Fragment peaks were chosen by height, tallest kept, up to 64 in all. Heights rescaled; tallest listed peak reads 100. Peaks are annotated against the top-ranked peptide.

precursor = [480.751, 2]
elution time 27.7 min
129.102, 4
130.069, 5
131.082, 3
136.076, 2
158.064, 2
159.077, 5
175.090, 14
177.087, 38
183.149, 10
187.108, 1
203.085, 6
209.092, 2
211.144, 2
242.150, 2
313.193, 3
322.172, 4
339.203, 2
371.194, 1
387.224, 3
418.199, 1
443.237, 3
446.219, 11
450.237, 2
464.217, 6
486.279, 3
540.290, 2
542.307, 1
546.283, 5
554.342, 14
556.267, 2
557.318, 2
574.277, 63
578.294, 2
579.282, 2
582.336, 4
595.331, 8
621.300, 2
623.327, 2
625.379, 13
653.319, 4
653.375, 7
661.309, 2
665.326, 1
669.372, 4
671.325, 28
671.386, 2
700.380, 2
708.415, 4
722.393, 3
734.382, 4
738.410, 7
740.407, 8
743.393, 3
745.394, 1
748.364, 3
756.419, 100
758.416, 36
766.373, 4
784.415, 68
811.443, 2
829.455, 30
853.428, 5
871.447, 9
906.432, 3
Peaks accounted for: 177.087 y2 +SA | 387.224 y4 +PI | 671.386 y6 +RQ | 758.416 y7 +S | 829.455 y8 +A | 203.085 b2 +MA | 446.219 b4 +SR | 574.277 b5 +Q | 671.325 b6 +P | 784.415 b7 +I | 871.447 b8 +S | 159.077 y2-H2O | 653.375 y6-H2O | 740.407 y7-H2O | 811.443 y8-H2O | 556.267 b5-H2O | 653.319 b6-H2O | 853.428 b8-H2O | 175.090 a2 | 546.283 a5 | 756.419 a7 | 183.149 int. PI-CO | 211.144 int. PI | 339.203 int. QPI | 443.237 int. ASRQ
First choice: MASRQPISA
Confidence: very high
PTMs: none
Monoisotopic mass: 959.4859 Da
Backbone bonds with an ion: 8 of 8
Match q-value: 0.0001
Species: Homo sapiens
Neutral mass: 959.487 Da
Residues whose order the peaks leave open: none

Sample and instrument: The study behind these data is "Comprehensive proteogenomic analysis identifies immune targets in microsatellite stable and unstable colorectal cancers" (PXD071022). Derived from Homo sapiens. Recorded for this sample: material: primary tumor tissue (colon); clinical group: colorectal adenocarcinoma; extract: HLA class I peptides (W6/32 immunoprecipitation). No protease was used to prepare these peptides. Measured on Orbitrap Ascend.